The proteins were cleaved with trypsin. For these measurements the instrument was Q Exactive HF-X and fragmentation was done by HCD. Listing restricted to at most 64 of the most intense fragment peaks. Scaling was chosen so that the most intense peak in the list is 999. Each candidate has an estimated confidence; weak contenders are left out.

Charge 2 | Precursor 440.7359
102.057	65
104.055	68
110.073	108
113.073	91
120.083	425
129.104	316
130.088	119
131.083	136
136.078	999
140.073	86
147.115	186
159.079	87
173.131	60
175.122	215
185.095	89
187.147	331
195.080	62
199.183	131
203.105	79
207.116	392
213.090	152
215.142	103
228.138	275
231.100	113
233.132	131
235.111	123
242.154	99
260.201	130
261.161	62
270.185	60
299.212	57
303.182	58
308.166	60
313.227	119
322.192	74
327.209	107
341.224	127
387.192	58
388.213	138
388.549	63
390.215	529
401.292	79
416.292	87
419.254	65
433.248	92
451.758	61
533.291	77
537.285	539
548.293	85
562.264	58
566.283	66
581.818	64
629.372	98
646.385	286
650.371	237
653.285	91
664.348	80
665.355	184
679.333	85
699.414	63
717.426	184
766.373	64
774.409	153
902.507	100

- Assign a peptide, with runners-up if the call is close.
  ETLFSQR
Confidence: 99%

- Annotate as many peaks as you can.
  175.12 -> y1; 303.18 -> y2; 390.22 -> y3; 537.29 -> y4; 650.37 -> y5; 231.10 -> b2; 213.09 -> b2-H2O; 102.06 -> a1; 203.11 -> a2; 120.08 -> imm. F